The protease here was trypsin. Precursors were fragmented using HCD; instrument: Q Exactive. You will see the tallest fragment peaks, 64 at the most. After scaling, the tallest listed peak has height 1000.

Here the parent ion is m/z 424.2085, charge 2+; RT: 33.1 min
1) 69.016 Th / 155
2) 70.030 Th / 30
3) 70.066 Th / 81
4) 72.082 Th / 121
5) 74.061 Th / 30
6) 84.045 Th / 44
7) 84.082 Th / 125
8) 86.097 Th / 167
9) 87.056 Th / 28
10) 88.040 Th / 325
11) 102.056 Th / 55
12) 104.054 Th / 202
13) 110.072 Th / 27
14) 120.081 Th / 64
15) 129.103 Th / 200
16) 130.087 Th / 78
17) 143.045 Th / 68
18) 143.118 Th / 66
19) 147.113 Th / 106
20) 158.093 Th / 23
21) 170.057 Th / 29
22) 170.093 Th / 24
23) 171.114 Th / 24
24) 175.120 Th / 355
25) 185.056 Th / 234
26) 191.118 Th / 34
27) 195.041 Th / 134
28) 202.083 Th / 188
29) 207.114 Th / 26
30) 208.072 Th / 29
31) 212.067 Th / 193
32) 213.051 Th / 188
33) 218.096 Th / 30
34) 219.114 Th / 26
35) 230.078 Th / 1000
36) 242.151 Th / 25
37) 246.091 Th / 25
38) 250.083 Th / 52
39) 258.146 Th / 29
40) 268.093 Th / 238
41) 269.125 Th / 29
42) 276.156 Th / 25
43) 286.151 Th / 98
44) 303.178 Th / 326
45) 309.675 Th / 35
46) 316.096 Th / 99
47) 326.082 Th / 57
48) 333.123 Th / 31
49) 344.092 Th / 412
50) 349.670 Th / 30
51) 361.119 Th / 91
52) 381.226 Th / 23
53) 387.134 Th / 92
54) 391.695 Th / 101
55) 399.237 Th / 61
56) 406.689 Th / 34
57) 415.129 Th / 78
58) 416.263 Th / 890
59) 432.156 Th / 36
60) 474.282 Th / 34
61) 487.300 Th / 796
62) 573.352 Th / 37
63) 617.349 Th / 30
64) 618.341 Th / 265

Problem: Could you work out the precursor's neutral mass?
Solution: By the relation M = (m/z − 1.00728) × 2, M is 846.402 Da.

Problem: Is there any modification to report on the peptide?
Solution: Nope.

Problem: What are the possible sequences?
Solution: DNMALQR
ID confidence: 99%

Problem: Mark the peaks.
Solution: y(1) at 175.120 | y(2) at 303.178 | y(3) at 416.263 | y(4) at 487.300 | y(5) at 618.341 | y(5)++ at 309.675 | b(2) at 230.078 | b(3) at 361.119 | b(4) at 432.156 | y(1)-NH3 at 158.093 | y(2)-NH3 at 286.151 | y(3)-NH3 at 399.237 | b(2)-H2O at 212.067 | b(2)-NH3 at 213.051 | b(3)-NH3 at 344.092 | b(4)-NH3 at 415.129 | a(1) at 88.040 | a(2) at 202.083 | a(3) at 333.123 | int(NM-CO) at 218.096 | int(LQ) at 242.151 | int(NM) at 246.091 | imm(Q-NH3) at 84.045 | imm(L/I) at 86.097 | imm(N) at 87.056 | imm(M) at 104.054

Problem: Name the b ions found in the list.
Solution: b2, b3 and b4.

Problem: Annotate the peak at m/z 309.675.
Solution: Peak m/z 309.675 -> y(5)++: the last 5 residues (MALQR), charge 2+.